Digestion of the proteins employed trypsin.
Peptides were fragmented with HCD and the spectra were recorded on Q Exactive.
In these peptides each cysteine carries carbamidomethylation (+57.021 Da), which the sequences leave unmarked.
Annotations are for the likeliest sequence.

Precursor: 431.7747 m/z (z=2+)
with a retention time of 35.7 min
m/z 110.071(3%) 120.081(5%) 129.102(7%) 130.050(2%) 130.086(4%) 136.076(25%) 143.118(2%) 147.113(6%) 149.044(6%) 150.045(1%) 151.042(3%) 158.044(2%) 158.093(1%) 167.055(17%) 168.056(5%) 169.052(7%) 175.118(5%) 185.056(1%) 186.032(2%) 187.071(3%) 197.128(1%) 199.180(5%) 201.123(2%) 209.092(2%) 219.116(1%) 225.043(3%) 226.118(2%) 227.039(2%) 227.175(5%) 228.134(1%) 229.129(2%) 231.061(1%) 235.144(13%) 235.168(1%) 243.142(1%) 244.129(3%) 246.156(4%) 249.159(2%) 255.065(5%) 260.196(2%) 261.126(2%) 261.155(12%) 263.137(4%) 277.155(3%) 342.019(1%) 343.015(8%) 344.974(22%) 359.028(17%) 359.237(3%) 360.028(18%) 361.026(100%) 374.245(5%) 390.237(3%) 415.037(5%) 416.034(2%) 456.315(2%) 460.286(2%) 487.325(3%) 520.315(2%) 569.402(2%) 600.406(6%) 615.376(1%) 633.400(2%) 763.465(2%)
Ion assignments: y1 +K at 147.113 | y2 +N at 261.155 | y3 +I at 374.245 | y4 +L at 487.325 | y5 +L at 600.406 | y6 +Y at 763.465 | b2 +VY at 263.137 | y1-H2O at 129.102 | y1-NH3 at 130.086 | y2-H2O at 243.142 | y2-NH3 at 244.129 | a2 at 235.144 | internal YLL at 390.237 | Imm-Y at 136.076
Ranking:
1. VYLLINK (0.99)
Modifications: none
Formula: C42H71N9O10
Calculated mass: 861.5324 Da
Error: +2.8 ppm
Share of listed intensity explained: 24%
Bonds covered: 6 of 6
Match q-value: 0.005
Neutral mass: 861.535 Da
Order taken from the database: none